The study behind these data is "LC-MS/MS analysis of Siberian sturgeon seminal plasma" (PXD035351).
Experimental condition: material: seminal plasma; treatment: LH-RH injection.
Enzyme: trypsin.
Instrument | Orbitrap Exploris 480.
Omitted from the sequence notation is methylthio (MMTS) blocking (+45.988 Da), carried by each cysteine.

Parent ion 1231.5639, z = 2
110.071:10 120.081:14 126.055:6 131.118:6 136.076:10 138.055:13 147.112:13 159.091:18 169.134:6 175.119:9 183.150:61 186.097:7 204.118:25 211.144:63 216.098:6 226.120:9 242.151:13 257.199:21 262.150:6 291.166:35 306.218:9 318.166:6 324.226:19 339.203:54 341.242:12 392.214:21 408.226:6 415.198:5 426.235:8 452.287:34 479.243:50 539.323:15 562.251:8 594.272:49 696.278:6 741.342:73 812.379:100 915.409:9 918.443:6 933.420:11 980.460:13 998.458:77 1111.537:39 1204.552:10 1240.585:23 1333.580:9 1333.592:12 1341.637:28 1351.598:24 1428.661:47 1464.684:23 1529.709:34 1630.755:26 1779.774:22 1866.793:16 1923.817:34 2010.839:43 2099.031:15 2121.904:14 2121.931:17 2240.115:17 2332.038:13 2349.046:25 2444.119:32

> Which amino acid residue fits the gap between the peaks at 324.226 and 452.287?
Delta = 128.061; match: glutamine (Q) (residue mass 128.059).

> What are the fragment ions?
147.112 → y1 +K
291.166 → y3 +SG
392.214 → y4 +T
479.243 → y5 +S
594.272 → y6 +D
741.342 → y7 +F
812.379 → y8 +A
998.458 → y9 +W
1111.537 → y10 +L
1240.585 → y11 +E
1341.637 → y12 +T
1428.661 → y13 +S
1529.709 → y14 +T
1630.755 → y15 +T
1779.774 → y16 +C
1866.793 → y17 +S
1923.817 → y18 +G
2010.839 → y19 +S
2349.046 → y22 +PIQ
211.144 → b2 +LP
324.226 → b3 +I
452.287 → b4 +Q
539.323 → b5 +S
933.420 → b9
1351.598 → b13
1464.684 → b14 +L
980.460 → y9-18
2121.904 → y20-17
2332.038 → y22-17
306.218 → b3-18
915.409 → b9-18
1204.552 → b12-18
1333.580 → b13-18
183.150 → a2
216.098 → internal-QS
242.151 → internal-IQ
339.203 → internal-PIQ
426.235 → internal-PIQS
120.081 → imm F
159.091 → imm W

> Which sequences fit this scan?
LPIQSGSCTTSTELWAFDSTSGK
Est. probability: 0.99
Other contenders: -

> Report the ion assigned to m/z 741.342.
At m/z 741.342 the ion is y7, which denotes the last 7 residues (FDSTSGK), charge 1+.